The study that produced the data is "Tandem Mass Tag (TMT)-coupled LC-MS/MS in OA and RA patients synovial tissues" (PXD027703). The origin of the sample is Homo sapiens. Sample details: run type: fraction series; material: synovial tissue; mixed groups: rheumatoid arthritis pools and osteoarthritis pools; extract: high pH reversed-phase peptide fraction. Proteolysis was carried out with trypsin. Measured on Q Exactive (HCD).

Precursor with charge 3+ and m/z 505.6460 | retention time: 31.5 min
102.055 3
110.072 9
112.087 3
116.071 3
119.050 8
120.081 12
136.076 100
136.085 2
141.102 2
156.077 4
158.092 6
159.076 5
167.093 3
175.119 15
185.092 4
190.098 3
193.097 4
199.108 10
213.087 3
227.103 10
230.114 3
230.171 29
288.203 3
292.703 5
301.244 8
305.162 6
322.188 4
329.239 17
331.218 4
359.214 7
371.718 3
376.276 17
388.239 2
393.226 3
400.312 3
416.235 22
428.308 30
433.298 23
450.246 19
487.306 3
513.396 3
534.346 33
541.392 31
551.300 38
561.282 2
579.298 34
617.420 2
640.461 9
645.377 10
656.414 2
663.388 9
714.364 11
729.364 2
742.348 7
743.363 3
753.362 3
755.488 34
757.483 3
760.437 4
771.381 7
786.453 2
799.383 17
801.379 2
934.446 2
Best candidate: (tmt)-VVIVDPETGK(tmt)
Posterior probability: 0.99
Calculated monoisotopic mass: 1513.9121 Da
Error: +2.7 ppm
Share of listed intensity explained: 39%
Bonds covered: 9 of 9
Species: Homo sapiens
Labelled peaks:
102.055 3 imm E
110.072 9 n/a
112.087 3 n/a
116.071 3 n/a
119.050 8 n/a
120.081 12 n/a
136.076 100 n/a
136.085 2 n/a
141.102 2 n/a
156.077 4 n/a
158.092 6 n/a
159.076 5 n/a
167.093 3 n/a
175.119 15 n/a
185.092 4 n/a
190.098 3 n/a
193.097 4 n/a
199.108 10 n/a
213.087 3 n/a
227.103 10 n/a
230.114 3 n/a
230.171 29 cleaved tag
288.203 3 n/a
292.703 5 n/a
301.244 8 a1
305.162 6 n/a
322.188 4 n/a
329.239 17 b1
331.218 4 n/a
359.214 7 n/a
371.718 3 y5-H2O++
376.276 17 y1
388.239 2 n/a
393.226 3 n/a
400.312 3 a2
416.235 22 n/a
428.308 30 b2
433.298 23 y2
450.246 19 n/a
487.306 3 n/a
513.396 3 a3
534.346 33 y3
541.392 31 b3
551.300 38 n/a
561.282 2 n/a
579.298 34 n/a
617.420 2 n/a
640.461 9 b4
645.377 10 y4-H2O
656.414 2 n/a
663.388 9 y4
714.364 11 n/a
729.364 2 n/a
742.348 7 n/a
743.363 3 n/a
753.362 3 n/a
755.488 34 b5
757.483 3 n/a
760.437 4 y5
771.381 7 n/a
786.453 2 n/a
799.383 17 n/a
801.379 2 n/a
934.446 2 n/a